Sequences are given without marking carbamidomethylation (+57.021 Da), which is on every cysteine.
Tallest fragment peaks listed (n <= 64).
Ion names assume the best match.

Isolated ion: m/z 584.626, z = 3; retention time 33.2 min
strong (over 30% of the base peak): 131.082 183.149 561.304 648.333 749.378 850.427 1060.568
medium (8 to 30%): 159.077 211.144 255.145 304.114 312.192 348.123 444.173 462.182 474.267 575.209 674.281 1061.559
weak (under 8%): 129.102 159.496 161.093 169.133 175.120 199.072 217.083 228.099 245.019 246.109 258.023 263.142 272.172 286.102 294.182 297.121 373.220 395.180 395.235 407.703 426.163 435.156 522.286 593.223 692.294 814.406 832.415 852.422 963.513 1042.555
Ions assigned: y1 +R at 175.120, y2 +P at 272.172, y3 +T at 373.220, y4 +T at 474.267, y5 +S at 561.304, y6 +S at 648.333, y7 +T at 749.378, y8 +T at 850.427, y9 +I at 963.513, y10 +P at 1060.568, b2 +SA at 159.077, b3 +S at 246.109, b5 +SE at 462.182, b6 +M at 593.223, b7 +V at 692.294, y2-NH3 at 255.145, y8-H2O at 832.415, y10-H2O at 1042.555, b3-H2O at 228.099, b5-H2O at 444.173, b6-H2O at 575.209, b7-H2O at 674.281, a2 at 131.082, internal-PI-CO at 183.149, internal-SE-H2O at 199.072, internal-PI at 211.144, internal-SE at 217.083, internal-SSE-H2O at 286.102, internal-PIT-H2O at 294.182, internal-SSE at 304.114, internal-PIT at 312.192, internal-SEM at 348.123, internal-SSEM at 435.156
Leading candidate: SASSEMVPITTSSTTPR [99%]
Chemical formula: C71H122N20O29S
Calculated mass: 1750.8407 Da
From protein: Uncharacterized protein C17orf78 homolog (Gm11437, Q5QR91)
Organism: Mus musculus
Precursor neutral mass: 1750.856 Da
Residues whose order the peaks leave open: S1-A2, S4-E5

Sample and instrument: Derived from Mus musculus. Sf9 culture medium purified by SP Sepharose and Superdex 200 chromatography, SDS-PAGE with Coomassie stain, in-gel digestion (trypsin, Asp-N+trypsin or trypsin+chymotrypsin), LC-MS/MS on Q Exactive. The sample: strain: Sf9 cells; material: purified protein from culture medium (gel band); genotype: expression of mouse Gm11437-FLAG-His; extract: in-gel digestion. Cleaved with trypsin. Instrument | Q Exactive.